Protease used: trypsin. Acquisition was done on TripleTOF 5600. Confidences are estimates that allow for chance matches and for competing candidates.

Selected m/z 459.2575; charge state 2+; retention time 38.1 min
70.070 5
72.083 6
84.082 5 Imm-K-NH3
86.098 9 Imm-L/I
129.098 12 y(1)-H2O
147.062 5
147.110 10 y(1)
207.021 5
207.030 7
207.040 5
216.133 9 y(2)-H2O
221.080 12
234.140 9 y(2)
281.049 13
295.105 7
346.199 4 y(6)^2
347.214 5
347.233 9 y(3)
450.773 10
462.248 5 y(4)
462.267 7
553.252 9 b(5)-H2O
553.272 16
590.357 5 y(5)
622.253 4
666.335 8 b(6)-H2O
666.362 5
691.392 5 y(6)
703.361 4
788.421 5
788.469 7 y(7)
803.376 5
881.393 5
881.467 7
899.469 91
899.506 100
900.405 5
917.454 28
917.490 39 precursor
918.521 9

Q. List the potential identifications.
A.
  EPTKDISK, probability 99%

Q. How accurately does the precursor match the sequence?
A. theoretical_mz=459.2506; error=+15.1 ppm.

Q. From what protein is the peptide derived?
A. ATP:cob(I)alamin adenosyltransferase (Lreu_1736, A5VMA1, Limosilactobacillus reuteri), residues 86 to 93.